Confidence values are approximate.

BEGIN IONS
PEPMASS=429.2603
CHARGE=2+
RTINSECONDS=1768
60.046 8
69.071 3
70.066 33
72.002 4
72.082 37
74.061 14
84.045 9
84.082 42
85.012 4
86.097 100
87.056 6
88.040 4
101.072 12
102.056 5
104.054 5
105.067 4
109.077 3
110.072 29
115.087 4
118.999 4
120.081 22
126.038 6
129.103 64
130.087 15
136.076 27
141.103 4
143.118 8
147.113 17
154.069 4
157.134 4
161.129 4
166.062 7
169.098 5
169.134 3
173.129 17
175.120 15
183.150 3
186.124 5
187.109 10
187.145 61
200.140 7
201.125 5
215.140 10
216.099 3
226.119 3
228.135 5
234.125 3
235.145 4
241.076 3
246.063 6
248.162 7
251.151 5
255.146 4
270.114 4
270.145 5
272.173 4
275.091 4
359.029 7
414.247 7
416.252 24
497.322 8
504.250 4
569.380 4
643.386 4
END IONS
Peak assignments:
147.113: y1
248.162: y2
416.252: y4
643.386: y6
215.140: b2
129.103: y1-H2O
130.087: y1-NH3
74.061: a1
187.145: a2
270.145: int(PAT)
70.066: imm P
84.082: imm K-NH3
86.097: imm L/I
87.056: imm N
Putative IDs: {"TLNLPATK": 0.98}
Explained intensity: 52%
Bonds covered: 4 of 7
Neutral mass: 856.506 Da
Order not shown by the fragments: T1-L2, N3-L4, P5-A6

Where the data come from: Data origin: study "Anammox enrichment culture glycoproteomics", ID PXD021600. Organisms in this study: Candidatus Kuenenia stuttgartensis and Candidatus Brocadia sapporoensis. Sample details: material: enrichment culture biomass. The protease used was trypsin. Setup: Q Exactive, HCD.